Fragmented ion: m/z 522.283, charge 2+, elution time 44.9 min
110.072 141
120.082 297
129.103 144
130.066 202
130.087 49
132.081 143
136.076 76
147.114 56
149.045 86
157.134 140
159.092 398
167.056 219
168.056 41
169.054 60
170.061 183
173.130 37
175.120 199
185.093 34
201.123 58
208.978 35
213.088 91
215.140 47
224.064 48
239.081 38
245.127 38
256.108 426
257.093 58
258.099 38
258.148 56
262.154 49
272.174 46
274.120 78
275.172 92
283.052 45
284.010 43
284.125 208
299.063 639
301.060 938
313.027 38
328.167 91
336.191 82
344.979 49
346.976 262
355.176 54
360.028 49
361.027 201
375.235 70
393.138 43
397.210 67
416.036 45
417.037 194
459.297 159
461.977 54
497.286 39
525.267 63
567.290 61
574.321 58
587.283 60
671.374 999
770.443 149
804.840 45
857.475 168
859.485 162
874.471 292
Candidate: WSVPDALQK - 99%
Matched intensity: 36%
Bond coverage: 7 of 8
Protein: Stromal interaction molecule 2 (STIM2, Q9P246)
Protein's organism: Homo sapiens
Interpreted peaks:
| m/z | ion |
|---|---|
| 129.10 | y1-H2O |
| 130.09 | y1-NH3 |
| 147.11 | y1 |
| 159.09 | immonium W |
| 256.11 | b2-H2O |
| 258.15 | y2-NH3 |
| 274.12 | b2 |
| 275.17 | y2 |
| 284.13 | int PDA |
| 336.19 | y6^2 |
| 355.18 | b3-H2O |
| 397.21 | int PDAL |
| 459.30 | y4 |
| 525.27 | int PDALQ |
| 574.32 | y5 |
| 671.37 | y6 |
| 770.44 | y7 |
| 857.48 | y8 |

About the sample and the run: The origin of the sample is Homo sapiens. The fragments were produced by HCD.